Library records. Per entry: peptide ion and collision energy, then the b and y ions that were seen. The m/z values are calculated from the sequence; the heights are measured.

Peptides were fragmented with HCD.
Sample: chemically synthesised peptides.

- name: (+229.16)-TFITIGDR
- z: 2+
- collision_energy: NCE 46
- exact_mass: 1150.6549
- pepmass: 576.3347
pk 175.119 100 y1+
pk 290.146 4 y2+
pk 331.218 37 b1+
pk 347.167 7 y3+
pk 460.251 8 y4+
pk 478.286 59 b2+
pk 561.299 8 y5+
pk 591.370 37 b3+
pk 692.418 17 b4+
pk 821.452 6 y7+

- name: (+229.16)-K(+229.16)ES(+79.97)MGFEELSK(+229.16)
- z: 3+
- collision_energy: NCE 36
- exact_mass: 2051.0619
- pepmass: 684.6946
pk 294.218 13 b1++
pk 358.739 45 b2++
pk 376.276 93 y1+
pk 442.238 7 b3++
pk 463.308 100 y2+
pk 536.269 10 b5++
pk 576.392 59 y3+
pk 587.428 7 b1+
pk 674.325 16 b7++
pk 705.434 50 y4+
pk 716.471 4 b2+
pk 738.846 11 b8++
pk 834.477 26 y5+
pk 981.545 12 y6+
pk 1038.567 16 y7+
pk 1169.607 11 y8+

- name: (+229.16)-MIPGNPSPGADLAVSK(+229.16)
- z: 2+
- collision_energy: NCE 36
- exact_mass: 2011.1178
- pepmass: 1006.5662
pk 361.211 100 b1+
pk 376.276 14 y1+
pk 463.308 28 y2+
pk 474.295 94 b2+
pk 543.821 8 y9++
pk 562.376 20 y3+
pk 571.348 1 b3+
pk 628.369 9 b4+
pk 633.413 18 y4+
pk 635.864 3 y11++
pk 742.412 36 b5+
pk 746.497 32 y5+
pk 769.922 7 y14++
pk 826.464 3 y15++
pk 839.465 4 b6+
pk 861.524 13 y6+
pk 926.497 16 b7+
pk 932.561 5 y7+
pk 989.583 5 y8+
pk 1086.636 67 y9+
pk 1173.668 10 y10+
pk 1266.635 8 b11+
pk 1270.720 48 y11+
pk 1379.719 5 b12+
pk 1384.763 6 y12+
pk 1441.785 5 y13+
pk 1450.756 3 b13+
pk 1538.838 44 y14+
pk 1549.825 2 b14+
pk 1651.922 3 y15+

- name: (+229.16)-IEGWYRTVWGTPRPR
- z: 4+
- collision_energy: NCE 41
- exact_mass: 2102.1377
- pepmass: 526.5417
pk 175.119 59 y1+
pk 263.166 41 y4++
pk 272.172 75 y2+
pk 342.201 9 y6++
pk 343.254 44 b1+
pk 435.241 47 y7++
pk 463.590 3 y11+++
pk 472.297 62 b2+
pk 484.775 19 y8++
pk 517.785 47 b6++
pk 525.326 28 y4+
pk 529.318 100 b3+
pk 535.299 47 y9++
pk 544.623 34 y13+++
pk 568.309 41 b7++
pk 587.638 16 y14+++
pk 611.332 6 b13+++
pk 617.843 47 b8++
pk 626.373 6 y5+
pk 643.683 16 b14+++
pk 683.395 19 y6+
pk 710.882 22 b9++
pk 715.398 47 b4+
pk 739.393 59 b10++
pk 789.917 6 b11++
pk 816.431 6 y13++
pk 869.474 9 y7+
pk 878.461 12 b5+
pk 880.953 16 y14++

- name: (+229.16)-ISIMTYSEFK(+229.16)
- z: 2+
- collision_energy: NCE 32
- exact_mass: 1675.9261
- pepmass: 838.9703
pk 343.254 97 b1+
pk 376.276 74 y1+
pk 430.286 90 b2+
pk 523.344 77 y2+
pk 543.370 68 b3+
pk 652.387 25 y3+
pk 674.411 70 b4+
pk 739.419 57 y4+
pk 775.459 45 b5+
pk 902.482 49 y5+
pk 938.522 24 b6+
pk 1003.530 73 y6+
pk 1025.554 21 b7+
pk 1134.570 83 y7+
pk 1154.596 39 b8+
pk 1247.654 27 y8+
pk 1301.665 23 b9+
pk 1334.686 100 y9+

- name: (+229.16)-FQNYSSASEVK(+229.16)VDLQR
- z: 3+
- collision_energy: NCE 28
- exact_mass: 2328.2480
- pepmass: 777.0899
pk 175.119 26 y1+
pk 303.178 2 y2+
pk 377.239 16 b1+
pk 416.262 100 y3+
pk 494.311 4 y6++
pk 505.297 6 b2+
pk 531.289 5 y4+
pk 543.845 27 y7++
pk 608.367 3 y8++
pk 619.340 8 b3+
pk 630.357 4 y5+
pk 651.883 3 y9++
pk 687.401 5 y10++
pk 730.917 5 y11++
pk 774.433 7 y12++
pk 782.403 8 b4+
pk 850.456 18 b11++
pk 855.965 8 y13++
pk 869.435 4 b5+
pk 899.991 10 b12++
pk 912.986 7 y14++
pk 957.504 91 b13++
pk 977.016 9 y15++
pk 987.615 2 y6+
pk 1014.046 7 b14++
pk 1027.505 4 b7+
pk 1078.075 16 b15++
pk 1243.579 5 b9+

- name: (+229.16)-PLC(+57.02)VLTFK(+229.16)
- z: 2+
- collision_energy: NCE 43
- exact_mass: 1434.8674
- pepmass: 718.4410
pk 327.223 8 b1+
pk 376.276 49 y1+
pk 440.307 55 b2+
pk 523.344 37 y2+
pk 555.333 2 y7++
pk 600.338 100 b3+
pk 624.392 33 y3+
pk 699.406 43 b4+
pk 737.476 22 y4+
pk 812.490 28 b5+
pk 836.544 6 y5+
pk 913.538 9 b6+
pk 996.575 8 y6+
pk 1060.606 1 b7+
pk 1109.659 2 y7+

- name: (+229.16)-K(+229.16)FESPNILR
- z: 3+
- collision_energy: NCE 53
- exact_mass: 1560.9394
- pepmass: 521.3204
pk 175.119 100 y1+
pk 288.203 12 y2+
pk 294.218 16 b1++
pk 367.752 14 b2++
pk 401.287 8 y3+
pk 432.273 65 b3++
pk 475.789 33 b4++
pk 515.330 5 y4+
pk 524.316 5 b5++
pk 581.337 12 b6++
pk 587.428 9 b1+
pk 612.383 13 y5+
pk 699.415 13 y6+
pk 828.457 3 y7+
pk 863.539 4 b3+
pk 950.571 2 b4+
pk 975.526 4 y8+

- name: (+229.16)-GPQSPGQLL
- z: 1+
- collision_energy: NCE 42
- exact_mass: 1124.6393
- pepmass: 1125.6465
pk 132.102 3 y1+
pk 245.186 3 y2+
pk 287.192 100 b1+
pk 384.244 18 b2+
pk 512.303 69 b3+
pk 527.319 3 y5+
pk 599.335 26 b4+
pk 696.388 1 b5+
pk 753.409 5 b6+
pk 881.468 3 b7+

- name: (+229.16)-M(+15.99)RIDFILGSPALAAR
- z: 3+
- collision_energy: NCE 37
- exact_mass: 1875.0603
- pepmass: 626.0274
pk 175.119 68 y1+
pk 246.156 4 y2+
pk 267.157 7 b2++
pk 299.687 36 y6++
pk 317.193 11 y3+
pk 343.203 7 y7++
pk 381.212 89 b4++
pk 430.277 18 y4+
pk 454.747 18 b5++
pk 501.314 18 y5+
pk 511.289 18 b6++
pk 567.831 11 b7++
pk 596.341 25 b8++
pk 598.367 82 y6+
pk 639.858 18 b9++
pk 685.399 21 y7+
pk 723.902 21 b11++
pk 742.421 100 y8+
pk 750.438 18 y14++
pk 780.445 4 b12++
pk 855.505 54 y9+
pk 968.589 11 y10+
pk 1115.657 54 y11+

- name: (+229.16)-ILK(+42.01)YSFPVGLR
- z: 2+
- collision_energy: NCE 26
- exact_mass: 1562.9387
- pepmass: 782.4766
pk 175.119 45 y1+
pk 271.176 5 y5++
pk 343.254 100 b1+
pk 456.338 48 b2+
pk 541.346 25 y5+
pk 626.444 45 b3+
pk 688.414 14 y6+
pk 775.446 38 y7+
pk 789.507 24 b4+
pk 876.539 13 b5+
pk 938.509 25 y8+
pk 1023.608 19 b6+
pk 1108.615 11 y9+
pk 1221.699 23 y10+

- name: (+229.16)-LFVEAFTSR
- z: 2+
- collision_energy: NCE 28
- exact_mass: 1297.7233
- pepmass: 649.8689
pk 175.119 52 y1+
pk 262.151 11 y2+
pk 343.254 100 b1+
pk 363.199 3 y3+
pk 490.323 37 b2+
pk 581.304 82 y5+
pk 589.391 27 b3+
pk 710.347 26 y6+
pk 718.434 78 b4+
pk 789.471 36 b5+
pk 809.415 22 y7+
pk 936.539 28 b6+
pk 956.484 70 y8+
pk 1037.587 18 b7+
pk 1124.619 12 b8+

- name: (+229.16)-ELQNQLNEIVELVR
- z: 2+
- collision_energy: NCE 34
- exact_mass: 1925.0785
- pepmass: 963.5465
pk 175.119 68 y1+
pk 274.187 11 y2+
pk 359.213 100 b1+
pk 387.271 46 y3+
pk 472.297 55 b2+
pk 516.314 20 y4+
pk 600.355 50 b3+
pk 615.382 17 y5+
pk 714.398 22 b4+
pk 728.466 26 y6+
pk 784.444 1 y13++
pk 842.457 31 b5+
pk 857.509 8 y7+
pk 955.541 30 b6+
pk 971.552 21 y8+
pk 1069.584 8 b7+
pk 1084.636 17 y9+
pk 1198.627 18 b8+
pk 1212.695 10 y10+
pk 1311.711 10 b9+
pk 1326.738 17 y11+
pk 1410.779 5 b10+
pk 1454.796 9 y12+
pk 1539.822 3 b11+
pk 1567.880 7 y13+
pk 1652.906 1 b12+
pk 1751.974 1 b13+